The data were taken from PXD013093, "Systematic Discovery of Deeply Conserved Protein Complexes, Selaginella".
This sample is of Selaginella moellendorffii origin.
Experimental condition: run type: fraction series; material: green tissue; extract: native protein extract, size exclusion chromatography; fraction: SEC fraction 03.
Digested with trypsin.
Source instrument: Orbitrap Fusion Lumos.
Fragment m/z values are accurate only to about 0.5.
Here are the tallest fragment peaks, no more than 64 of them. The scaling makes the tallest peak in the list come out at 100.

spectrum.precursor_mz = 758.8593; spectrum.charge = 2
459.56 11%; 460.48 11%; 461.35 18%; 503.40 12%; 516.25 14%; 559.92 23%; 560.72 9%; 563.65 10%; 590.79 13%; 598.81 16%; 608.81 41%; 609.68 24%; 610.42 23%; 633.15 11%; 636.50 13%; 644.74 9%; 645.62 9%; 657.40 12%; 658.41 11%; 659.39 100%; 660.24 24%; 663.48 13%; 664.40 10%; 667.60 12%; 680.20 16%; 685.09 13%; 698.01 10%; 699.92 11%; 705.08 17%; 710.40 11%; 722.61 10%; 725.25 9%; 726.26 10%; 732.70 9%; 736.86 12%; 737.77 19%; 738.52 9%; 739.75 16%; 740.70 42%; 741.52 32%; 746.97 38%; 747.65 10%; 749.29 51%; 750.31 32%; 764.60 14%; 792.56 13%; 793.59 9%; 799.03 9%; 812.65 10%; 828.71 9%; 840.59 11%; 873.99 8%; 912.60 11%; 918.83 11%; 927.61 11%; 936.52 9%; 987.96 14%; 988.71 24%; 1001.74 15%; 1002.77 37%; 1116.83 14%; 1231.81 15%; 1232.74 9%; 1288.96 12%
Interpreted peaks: 663.48 (y5+); 792.56 (y6+ +E); 1002.77 (y8+ +PL); 1231.81 (y10+ +DN); 1001.74 (b8+); 1116.83 (y9+ or b9+); 1232.74 (y10+ 13C)
Matches:
1) VWDNPLEFDPER: fairly high, 90%
Modifications: none
Precursor error: +3.1 ppm
Intensity explained: 11%
Bond coverage: 5 of 11
Protein: Uncharacterized protein CYP794A1 (CYP794A1, D8ST36)
Position in protein: 401-412
Taxon: Selaginella moellendorffii
Residues whose order the peaks leave open: V1-W2, D3-N4, P5-L6, D9-R12